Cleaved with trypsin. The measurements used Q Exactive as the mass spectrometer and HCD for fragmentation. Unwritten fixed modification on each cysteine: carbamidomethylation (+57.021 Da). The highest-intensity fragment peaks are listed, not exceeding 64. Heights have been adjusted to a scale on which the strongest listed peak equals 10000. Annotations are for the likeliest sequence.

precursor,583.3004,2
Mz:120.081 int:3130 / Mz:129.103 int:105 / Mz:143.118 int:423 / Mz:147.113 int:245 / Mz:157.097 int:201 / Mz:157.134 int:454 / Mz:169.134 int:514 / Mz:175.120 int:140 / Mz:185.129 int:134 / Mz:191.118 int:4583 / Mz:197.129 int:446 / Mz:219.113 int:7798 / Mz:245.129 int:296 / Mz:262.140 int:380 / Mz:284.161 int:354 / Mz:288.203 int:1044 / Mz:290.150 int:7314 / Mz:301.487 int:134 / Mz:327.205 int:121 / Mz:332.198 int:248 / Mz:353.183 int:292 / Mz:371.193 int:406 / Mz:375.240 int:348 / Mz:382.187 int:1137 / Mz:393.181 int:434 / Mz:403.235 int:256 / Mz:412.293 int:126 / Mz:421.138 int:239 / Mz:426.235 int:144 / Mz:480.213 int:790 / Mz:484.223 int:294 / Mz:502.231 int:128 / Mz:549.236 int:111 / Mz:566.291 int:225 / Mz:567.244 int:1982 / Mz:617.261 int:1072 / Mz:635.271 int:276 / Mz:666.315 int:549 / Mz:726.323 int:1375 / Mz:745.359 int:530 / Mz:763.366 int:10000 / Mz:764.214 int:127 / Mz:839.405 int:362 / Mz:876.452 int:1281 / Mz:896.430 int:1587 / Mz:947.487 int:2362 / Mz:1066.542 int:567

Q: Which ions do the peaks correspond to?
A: 175.120 y1 +R | 288.203 y2 +I | 403.235 y3 +D | 566.291 y4 +Y | 726.323 y5 +C | 839.405 y6 +I | 896.430 y7 +G | 1066.542 y9 +GL | 157.097 b2 +VG | 327.205 b4 +LG | 763.366 b7 +ICY | 745.359 b7-H2O | 129.103 a2

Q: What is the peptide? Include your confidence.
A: VGLGICYDIR
How sure: probable
Could also be: nothing close

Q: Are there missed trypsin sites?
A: No site was missed.

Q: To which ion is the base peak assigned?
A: The m/z 763.366 peak is b7, meaning the first 7 residues (VGLGICY), charge 1+.

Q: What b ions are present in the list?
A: b2, b4 and b7.